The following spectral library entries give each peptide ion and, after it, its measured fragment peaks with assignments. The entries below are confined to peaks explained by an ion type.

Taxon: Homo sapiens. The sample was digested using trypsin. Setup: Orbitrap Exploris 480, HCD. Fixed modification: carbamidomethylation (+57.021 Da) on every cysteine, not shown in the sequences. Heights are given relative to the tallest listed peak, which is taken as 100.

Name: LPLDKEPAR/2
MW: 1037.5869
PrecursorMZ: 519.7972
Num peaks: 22
158.092 3 y1-NH3
175.118 21 y1
183.148 34 a2
211.143 25 b2
230.149 7 internal KE-CO
244.130 4 internal DK
258.144 3 internal KE
300.676 4 y5^2+
306.217 3 b3-H2O
326.170 11 internal PLD
343.207 22 y3
358.187 7 y6^2+
414.730 15 y7^2+
454.251 5 y8-H2O^2+
463.256 100 y8^2+
472.249 14 y4
510.794 7 parent-H2O^2+
583.315 4 y5-NH3
600.343 31 y5
715.368 50 y6
828.451 44 y7
925.508 16 y8
Conf.: 99%